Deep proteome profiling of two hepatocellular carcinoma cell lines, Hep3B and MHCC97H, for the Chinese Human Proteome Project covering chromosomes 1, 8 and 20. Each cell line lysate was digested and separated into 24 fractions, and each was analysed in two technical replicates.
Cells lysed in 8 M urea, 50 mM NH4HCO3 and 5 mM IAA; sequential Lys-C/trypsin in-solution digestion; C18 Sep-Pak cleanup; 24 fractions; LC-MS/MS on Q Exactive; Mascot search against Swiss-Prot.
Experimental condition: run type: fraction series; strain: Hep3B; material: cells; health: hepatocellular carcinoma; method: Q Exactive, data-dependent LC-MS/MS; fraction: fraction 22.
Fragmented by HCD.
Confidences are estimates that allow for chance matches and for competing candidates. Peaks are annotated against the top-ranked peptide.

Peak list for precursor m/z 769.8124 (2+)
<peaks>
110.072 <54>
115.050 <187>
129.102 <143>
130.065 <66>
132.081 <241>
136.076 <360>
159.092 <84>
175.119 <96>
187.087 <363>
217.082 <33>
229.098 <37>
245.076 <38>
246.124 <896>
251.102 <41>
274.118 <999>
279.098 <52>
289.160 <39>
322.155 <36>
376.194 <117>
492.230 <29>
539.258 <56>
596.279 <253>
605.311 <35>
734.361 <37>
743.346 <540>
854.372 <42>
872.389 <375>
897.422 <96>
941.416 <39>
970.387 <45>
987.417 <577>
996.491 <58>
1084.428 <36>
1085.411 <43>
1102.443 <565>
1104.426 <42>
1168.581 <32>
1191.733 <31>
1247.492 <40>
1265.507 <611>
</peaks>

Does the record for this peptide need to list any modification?
Yes, it is modified: deamidation on N5.

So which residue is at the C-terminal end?
Arginine [R].

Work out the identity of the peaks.
b2 at 274.12, a2 at 246.12, y10 at 1265.51, y8 at 987.42, y9 at 1102.44, y6 at 743.35, y7 at 872.39, imm(Y) at 136.08, y5 at 596.28, y3 at 376.19, y1 at 175.12, imm(W) at 159.09, y4 at 539.26, internal-YD at 279.10, y8-NH3 at 970.39, y9-NH3 at 1085.41, y7-H2O at 854.37, internal-YS at 251.10, y10-H2O at 1247.49, y2 at 289.16, internal-N(deam)E at 245.08, y9-H2O at 1084.43, internal-N(deam)E-CO at 217.08

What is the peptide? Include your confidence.
- SWYDN(deam)EFGYSNR, probability 99%

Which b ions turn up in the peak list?
b2.